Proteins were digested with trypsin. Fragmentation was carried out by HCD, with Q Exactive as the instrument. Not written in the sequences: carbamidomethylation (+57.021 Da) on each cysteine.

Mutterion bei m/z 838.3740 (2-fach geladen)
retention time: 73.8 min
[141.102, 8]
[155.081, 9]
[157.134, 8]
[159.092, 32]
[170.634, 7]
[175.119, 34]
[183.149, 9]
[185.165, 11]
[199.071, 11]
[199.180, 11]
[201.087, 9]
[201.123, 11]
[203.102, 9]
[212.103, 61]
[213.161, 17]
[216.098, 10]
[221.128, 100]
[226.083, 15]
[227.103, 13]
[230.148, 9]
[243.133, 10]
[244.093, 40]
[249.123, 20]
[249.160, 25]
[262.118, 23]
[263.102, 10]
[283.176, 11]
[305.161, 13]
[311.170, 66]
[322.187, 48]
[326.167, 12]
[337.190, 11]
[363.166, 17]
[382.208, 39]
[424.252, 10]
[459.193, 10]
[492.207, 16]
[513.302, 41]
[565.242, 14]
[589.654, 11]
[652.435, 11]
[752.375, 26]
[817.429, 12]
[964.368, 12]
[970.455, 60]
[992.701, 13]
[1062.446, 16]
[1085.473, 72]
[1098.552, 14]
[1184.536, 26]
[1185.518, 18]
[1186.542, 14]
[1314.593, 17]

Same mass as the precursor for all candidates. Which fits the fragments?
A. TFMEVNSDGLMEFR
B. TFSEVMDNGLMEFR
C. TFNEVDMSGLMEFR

C, peptide TFNEVDMSGLMEFR. For the b and y ions, the match counts are 4 for A, 4 for B and 9 for C.

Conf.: 99%
Peak identities: 175.12 y1+ | 322.19 y2+ | 752.38 y6+ | 970.46 y8+ | 1085.47 y9+ | 1184.54 y10+ | 249.12 b2+ | 363.17 b3+ | 492.21 b4+ | 305.16 y2-NH3+ | 565.24 y4-NH3+ | 964.37 b9-NH3+ | 221.13 a2+